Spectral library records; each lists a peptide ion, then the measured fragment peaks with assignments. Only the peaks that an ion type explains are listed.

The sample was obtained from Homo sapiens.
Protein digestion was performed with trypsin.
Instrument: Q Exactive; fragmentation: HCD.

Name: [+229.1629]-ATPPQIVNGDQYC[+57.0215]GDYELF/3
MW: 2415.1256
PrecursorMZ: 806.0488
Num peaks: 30
120.081 25 imm. F
133.043 6 imm. C(cam)
136.076 47 imm. Y
166.086 16 y_1
172.072 5 NG internal
218.059 6 C[+57.0215]G internal
226.119 5 PQ internal
230.170 45 intact tag
273.212 7 a_1
279.170 12 y_2
293.113 11 YE internal
301.207 20 b_1
323.172 17 PPQ internal
324.101 6 YC[+57.0215] internal
333.086 29 C[+57.0215]GD internal
374.260 8 a_2
384.245 9 b_2-H2O
402.255 82 b_2
415.156 5 NGDQ internal
436.255 10 PPQI internal
496.150 9 YC[+57.0215]GD internal
499.309 4 b_3
535.324 6 PPQIV internal
696.424 14 a_5
724.419 100 b_5
809.509 10 a_6
837.504 41 b_6
936.571 17 b_7
1050.616 6 b_8
1222.666 5 b_10
Chance of being right: 0.99

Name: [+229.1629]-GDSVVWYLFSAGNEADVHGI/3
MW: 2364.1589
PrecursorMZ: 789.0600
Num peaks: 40
120.081 18 imm. F
136.076 50 imm. Y
159.092 52 imm. W
195.088 9 HG internal
217.098 4 FS-H2O internal
230.171 11 intact tag
235.108 3 FS internal
237.135 8 VH internal
244.093 3 NE internal
249.160 4 YL-CO internal
277.155 3 YL internal
286.155 4 VW internal
294.157 2 VHG internal
301.115 2 GNE internal
322.156 5 WY-CO internal
326.183 36 y_3
350.151 3 WY internal
352.163 4 DVH internal
372.152 2 AGNE internal
402.219 9 b_2
423.201 3 ADVH internal
425.252 6 y_4
461.257 3 a_3
489.251 14 b_3
540.279 3 y_5
560.326 14 a_4
570.310 3 b_4-H2O
588.320 45 b_4
611.318 3 y_6
659.394 11 a_5
687.389 100 b_5
845.474 8 a_6
873.469 56 b_6
911.424 5 y_9
982.460 3 y_10
1008.536 4 a_7
1036.533 24 b_7
1069.487 3 y_11
1149.615 6 b_8
1216.563 3 y_12
Chance of being right: 0.99

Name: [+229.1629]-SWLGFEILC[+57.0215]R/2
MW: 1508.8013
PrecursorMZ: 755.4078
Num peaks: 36
120.081 33 imm. F
133.043 10 imm. C(cam)
158.093 11 y_1-NH3
159.092 15 imm. W
175.119 49 y_1
205.098 10 GF internal
230.171 100 intact tag
243.134 4 EI internal
274.122 11 LC[+57.0215] internal
277.119 4 FE internal
289.208 28 a_1
317.203 51 b_1
318.124 34 y_2-NH3
334.141 16 GFE internal
335.150 10 y_2
431.208 14 y_3-NH3
447.226 9 LGFE internal
448.235 9 y_3
475.287 26 a_2
485.273 4 b_2-H2O
503.283 44 b_2
561.320 35 y_4
588.372 9 a_3
616.366 26 b_3
673.389 40 b_4
690.361 9 y_5
746.405 4 p-H2O++
792.462 14 a_5
820.459 31 b_5
837.429 5 y_6
894.450 38 y_7
921.503 21 a_6
949.499 83 b_6
1007.536 24 y_8
1062.583 18 b_7
1193.615 24 y_9
Chance of being right: 0.99

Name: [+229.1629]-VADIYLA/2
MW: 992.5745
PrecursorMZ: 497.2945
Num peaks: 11
136.076 36 imm. Y
203.139 3 y_2
230.170 12 intact tag
301.243 2 a_1
329.238 6 b_1
400.275 5 b_2
515.303 100 b_3
600.392 6 a_4
628.387 39 b_4
763.454 6 a_5
791.452 12 b_5
Chance of being right: 0.95

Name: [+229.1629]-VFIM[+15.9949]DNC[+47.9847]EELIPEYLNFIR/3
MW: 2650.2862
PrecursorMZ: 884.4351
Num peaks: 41
120.081 3 imm. F
136.076 3 imm. Y
175.119 13 y_1
199.108 13 PE-CO internal
227.103 26 PE internal
230.077 4 DN internal
230.170 12 intact tag
241.082 4 EE-H2O internal
259.092 3 EE internal
263.070 3 M[+15.9949]D internal
271.176 3 y_2-NH3
288.203 3 y_2
301.244 13 a_1
329.239 43 b_1
375.203 4 LNF internal
377.113 3 M[+15.9949]DN internal
390.166 17 PEY internal
391.198 4 YLN internal
435.272 5 y_3
448.313 5 a_2
476.307 58 b_2
503.250 4 IPEY internal
526.282 5 y_8++
532.290 4 y_4-NH3
549.315 8 y_4
561.396 10 a_3
589.391 65 b_3
662.398 9 y_5
672.430 5 b_4-CH4SO
736.427 27 b_4
764.359 4 PEYLNF internal
787.457 6 b_5-CH4SO
825.462 27 y_6
851.454 10 b_5
901.500 6 b_6-CH4SO
954.505 13 y_7
965.498 13 b_6
1034.526 9 y_8-NH3
1051.558 100 y_8
1116.490 3 b_7
1277.725 3 y_10
Chance of being right: 0.90

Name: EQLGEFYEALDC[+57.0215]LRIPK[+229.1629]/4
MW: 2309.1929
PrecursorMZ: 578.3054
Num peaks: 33
120.081 37 imm. F
136.076 100 imm. Y
171.113 7 LG internal
187.072 15 GE internal
230.171 32 intact tag
240.098 24 b_2-H2O
258.109 13 b_2
265.119 7 YE-CO internal
276.065 11 DC[+57.0215] internal
277.119 8 EF internal
293.114 13 YE internal
300.156 20 LGE internal
334.140 11 GEF internal
353.183 18 b_3-H2O
371.761 6 y_4++
376.277 27 y_1
389.151 6 LDC[+57.0215] internal
410.205 13 b_4-H2O
411.187 7 b_4-NH3
428.303 8 y_5++
447.226 6 LGEF internal
473.329 80 y_2
508.319 57 y_6++
539.247 9 b_5-H2O
565.832 56 y_7++
586.415 11 y_3
622.375 32 y_8++
657.893 61 y_9++
704.328 8 b_6
713.410 13 y_10-H2O++
722.415 31 y_10++
725.489 5 y_4-NH3
803.946 7 y_11++
Chance of being right: 0.99